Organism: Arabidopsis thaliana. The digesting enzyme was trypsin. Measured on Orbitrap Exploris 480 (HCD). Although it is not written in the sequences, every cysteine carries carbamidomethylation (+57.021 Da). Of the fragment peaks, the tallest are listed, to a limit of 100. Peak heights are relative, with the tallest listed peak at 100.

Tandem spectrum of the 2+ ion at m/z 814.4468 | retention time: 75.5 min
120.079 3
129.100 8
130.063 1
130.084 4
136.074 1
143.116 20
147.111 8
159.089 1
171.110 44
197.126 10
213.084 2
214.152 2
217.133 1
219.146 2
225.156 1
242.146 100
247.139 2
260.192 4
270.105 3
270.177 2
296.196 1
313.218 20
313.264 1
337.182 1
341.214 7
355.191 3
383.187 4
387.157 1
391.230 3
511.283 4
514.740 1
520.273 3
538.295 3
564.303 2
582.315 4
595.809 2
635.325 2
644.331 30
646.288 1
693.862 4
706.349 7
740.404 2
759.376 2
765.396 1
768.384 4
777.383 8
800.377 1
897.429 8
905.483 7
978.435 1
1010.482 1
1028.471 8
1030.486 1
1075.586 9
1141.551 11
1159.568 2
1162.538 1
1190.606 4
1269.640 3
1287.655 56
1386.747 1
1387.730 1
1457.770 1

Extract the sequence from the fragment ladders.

Precursor neutral mass is 1626.879 Da (m/z 814.4468, charge state 2+).

Reading from the C-terminal end, the y series starts at water plus a proton (19.018):
y1 147.111: +128.093 = K
y2 260.192: +113.081 = L/I
y3 391.230: +131.038 = M
y4 520.273: +129.043 = E
y5 706.349: +186.076 = W
y6 777.383: +71.034 = A
y7 905.483: +128.100 = K
y9 1075.586: +170.103 = a mass that would fit A + V, or G + L/I
y10 1190.606: +115.020 = D
y11 1287.655: +97.049 = P
y13 1457.770: +170.115 = a mass that would fit A + V, or G + L/I
Subtracting the last y ion from MH+: 170.12 = a mass that would fit A + V, or G + L/I

The b series goes from the N-terminus, and its starting value is a proton (1.007):
b2 171.110: +170.103 = a mass that would fit A + V, or G + L/I
b3 242.146: +71.036 = A
b4 341.214: +99.068 = V

Combined: (170.103 Da)AVPD(170.103 Da)KAWEMLK. These steps give only the mass of each gap. Leu and Ile weigh the same, so both are written L.

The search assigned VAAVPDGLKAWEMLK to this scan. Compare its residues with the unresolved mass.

170.103 = VA (calculated 170.106)
170.103 = GL (calculated 170.106)
Whole peptide: calculated 1626.880 Da, measured 1626.879.

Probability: 99%
Annotated peaks: y1-H2O (129.100), y1-NH3 (130.084), a2 (143.116), y1 (147.111), imm. W (159.089), b2 (171.110), int. VP (197.126), int. PD (213.084), a3 (214.152), b3 (242.146), y2 (260.192), int. PDG (270.105), a4 (313.218), b4 (341.214), int. AVPD (383.187), y3 (391.230), int. PDGLK (511.283), y4 (520.273), y9²⁺ (538.295), int. PDGLKA (582.315), y10²⁺ (595.809), y11-H2O²⁺ (635.325), y11²⁺ (644.331), y12²⁺ (693.862), y5 (706.349), y6-H2O (759.376), y6 (777.383), y7 (905.483), y9 (1075.586), y10 (1190.606), y11-H2O (1269.640), y11 (1287.655), y13 (1457.770)